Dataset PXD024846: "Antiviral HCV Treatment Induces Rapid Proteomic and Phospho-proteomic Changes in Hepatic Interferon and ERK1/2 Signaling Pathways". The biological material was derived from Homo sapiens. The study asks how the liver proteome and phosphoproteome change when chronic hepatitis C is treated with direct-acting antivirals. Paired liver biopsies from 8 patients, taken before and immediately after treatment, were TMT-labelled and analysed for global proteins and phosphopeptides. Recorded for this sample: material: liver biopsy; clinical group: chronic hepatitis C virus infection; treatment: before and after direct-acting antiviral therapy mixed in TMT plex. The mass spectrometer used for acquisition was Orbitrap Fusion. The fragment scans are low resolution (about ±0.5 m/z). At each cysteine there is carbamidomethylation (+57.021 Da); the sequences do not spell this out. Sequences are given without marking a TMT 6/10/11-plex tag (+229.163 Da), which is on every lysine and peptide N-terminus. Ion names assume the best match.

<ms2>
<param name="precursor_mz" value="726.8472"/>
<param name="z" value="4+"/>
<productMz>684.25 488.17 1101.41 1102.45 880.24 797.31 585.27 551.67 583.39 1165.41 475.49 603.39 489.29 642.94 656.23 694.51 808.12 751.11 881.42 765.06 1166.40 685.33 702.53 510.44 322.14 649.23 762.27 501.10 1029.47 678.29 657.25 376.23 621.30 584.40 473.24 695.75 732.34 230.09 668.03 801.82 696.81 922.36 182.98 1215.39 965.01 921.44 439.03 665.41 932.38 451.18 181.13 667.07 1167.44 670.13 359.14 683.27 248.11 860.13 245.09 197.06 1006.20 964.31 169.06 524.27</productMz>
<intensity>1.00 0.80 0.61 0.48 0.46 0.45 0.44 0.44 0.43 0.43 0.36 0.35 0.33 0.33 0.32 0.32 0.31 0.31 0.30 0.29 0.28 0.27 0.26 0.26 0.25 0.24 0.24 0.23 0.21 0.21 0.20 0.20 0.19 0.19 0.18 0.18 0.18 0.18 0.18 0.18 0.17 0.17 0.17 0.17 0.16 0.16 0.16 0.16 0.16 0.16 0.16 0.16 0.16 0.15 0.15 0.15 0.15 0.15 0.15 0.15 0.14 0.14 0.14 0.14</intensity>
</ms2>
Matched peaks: 322.14 (y2), 451.18 (y3), 808.12 (y6), 921.44 (y7), 1165.41 (y9), 583.39 (y9^2), 801.82 (y13^2), 964.31 (y16^2), 642.94 (y16^3), 359.14 (b1), 488.17 (b2), 585.27 (b3), 684.25 (b4), 797.31 (b5), 765.06 (b12-H3PO4^2), 702.53 (precursor-H3PO4^4), 489.29 (b2 iso1), 685.33 (b4 iso1), 1166.40 (y9 iso1)
Candidate: EEPVLT(+79.97)PIDEGHLPM(+15.99)INQDEFR
Estimated confidence: confident
Could also be: none
Formula: C121[13C]4H196N30[15N]O44PS
Calculated monoisotopic mass: 2903.3615 Da
Backbone bonds with an ion: 12 of 21
Protein: Protein kinase C eta type (PRKCH, P24723)
Protein positions: 651-672
Taxon: Homo sapiens
Measured neutral mass: 2903.360 Da
Order not fixed by the main ion series: P7-D9, E10-L13, P14-M15, N17-D19, F21-R22